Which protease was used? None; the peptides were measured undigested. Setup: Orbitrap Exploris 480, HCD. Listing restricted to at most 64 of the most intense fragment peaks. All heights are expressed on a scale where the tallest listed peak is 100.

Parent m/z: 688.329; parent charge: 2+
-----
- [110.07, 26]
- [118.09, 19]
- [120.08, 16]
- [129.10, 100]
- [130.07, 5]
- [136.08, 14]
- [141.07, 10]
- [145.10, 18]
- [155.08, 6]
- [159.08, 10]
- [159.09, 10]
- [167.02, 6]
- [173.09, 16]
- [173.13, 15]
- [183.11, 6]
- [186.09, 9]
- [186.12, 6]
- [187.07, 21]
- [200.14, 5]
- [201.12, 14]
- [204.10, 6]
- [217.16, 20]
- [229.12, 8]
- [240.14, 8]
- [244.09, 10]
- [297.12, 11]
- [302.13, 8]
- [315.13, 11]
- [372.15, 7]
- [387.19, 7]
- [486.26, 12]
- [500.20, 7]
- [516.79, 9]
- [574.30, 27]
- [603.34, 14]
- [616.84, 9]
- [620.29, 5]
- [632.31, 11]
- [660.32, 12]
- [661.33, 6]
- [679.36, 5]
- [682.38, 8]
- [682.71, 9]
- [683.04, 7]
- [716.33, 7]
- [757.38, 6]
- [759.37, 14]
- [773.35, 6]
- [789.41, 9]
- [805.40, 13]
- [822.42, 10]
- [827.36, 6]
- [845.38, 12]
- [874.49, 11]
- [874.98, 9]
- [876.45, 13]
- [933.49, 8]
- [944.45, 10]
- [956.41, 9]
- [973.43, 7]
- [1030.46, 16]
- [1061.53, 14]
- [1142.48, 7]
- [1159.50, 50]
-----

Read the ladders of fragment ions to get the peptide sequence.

The neutral mass is 1374.643 Da for the 2+ precursor at m/z 688.329.

y series from the C-terminal end, starting value H2O + H+ (19.018):
y1 118.09: +99.07 = V
y2 217.16: +99.07 = V
y 603.34: +386.18 = an unassigned stretch
y 789.41: +186.07 = W
y 876.45: +87.04 = S
y 1061.53: +185.08 = perhaps A + N, or G + Q (order unknown)
The gap from the last y ion to the whole peptide (MH+) is 314.12, which corresponds to perhaps Q + W (order unknown)

b series, read from the N-terminus, starting from a proton (1.007):
b 187.07: +186.06 = perhaps W, or A + D, or E + G (order unknown)
b 315.13: +128.06 = Q
b 372.15: +57.02 = G
b 1030.46: +658.31 = an unassigned stretch
b 1159.50: +129.04 = E
MH+ - H2O - last b ion: 198.14 = possibly V + V

Given the precursor mass, the b ion at 372.15 and the y ion at 876.45 break bonds that are 128.06 apart: Q
Given the precursor mass, the b ion at 1030.46 and the y ion at 603.34 break bonds that are 257.14 apart: perhaps E + K, or R + T (order unknown)

So far the sequence reads <gap 186.06>QGQSW<gap 257.14>EVV, with masses in place of the unread parts.

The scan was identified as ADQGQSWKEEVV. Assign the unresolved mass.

AD weighs 186.064, for the gap of 186.06.
KE weighs 257.138, for the gap of 257.14.
Whole peptide: calculated 1374.642 Da, measured 1374.643.

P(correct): 0.99
Peaks accounted for: 118.09 (y1) | 159.08 (a2) | 159.09 (immonium W) | 187.07 (b2) | 217.16 (y2) | 297.12 (b3-H2O) | 315.13 (b3) | 372.15 (b4) | 387.19 (internal KEE) | 486.26 (internal KEEV) | 603.34 (y5) | 789.41 (y6) | 876.45 (y7) | 1030.46 (b9) | 1061.53 (y9) | 1142.48 (b10-NH3) | 1159.50 (b10)